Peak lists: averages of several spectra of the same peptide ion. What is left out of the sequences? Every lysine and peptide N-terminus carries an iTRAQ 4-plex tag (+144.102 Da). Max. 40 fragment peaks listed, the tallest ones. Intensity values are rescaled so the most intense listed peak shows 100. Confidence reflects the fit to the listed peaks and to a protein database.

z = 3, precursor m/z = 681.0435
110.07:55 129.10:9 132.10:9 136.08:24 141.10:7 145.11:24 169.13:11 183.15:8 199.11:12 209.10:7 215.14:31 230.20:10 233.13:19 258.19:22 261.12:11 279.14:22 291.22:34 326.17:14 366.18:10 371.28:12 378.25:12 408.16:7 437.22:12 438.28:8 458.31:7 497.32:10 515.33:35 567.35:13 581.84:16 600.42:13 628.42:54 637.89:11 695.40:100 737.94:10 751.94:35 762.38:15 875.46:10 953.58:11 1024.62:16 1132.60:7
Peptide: IISGLPIDAHIDLPYM(ox)I (confident, 99%)
Chemical formula: C92[13C]3H153N20[15N]O26S
Monoisotopic mass: 2040.1087 Da
Share of listed intensity explained: 75%
Bonds covered: 12 of 16
Organism: Plasmodium falciparum
Assigned peaks: imm. H = 110.07 | y1 = 132.10 | imm. Y = 136.08 | intact tag = 145.11 | int(AH) = 209.10 | y2-64 = 215.14 | a1 = 230.20 | b1 = 258.19 | y2-18 = 261.12 | y2 = 279.14 | int(PID) = 326.17 | int(HID) = 366.18 | b2 = 371.28 | int(PYM(ox)) = 408.16 | int(IDAH) = 437.22 | b3 = 458.31 | b4-18 = 497.32 | b4 = 515.33 | a5 = 600.42 | b5 = 628.42 | b11^2 = 637.89 | b12^2 = 695.40 | b13^2 = 751.94 | b8 = 953.58 | b9 = 1024.62

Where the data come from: Organism: Plasmodium falciparum. Peptide fragmentation: HCD.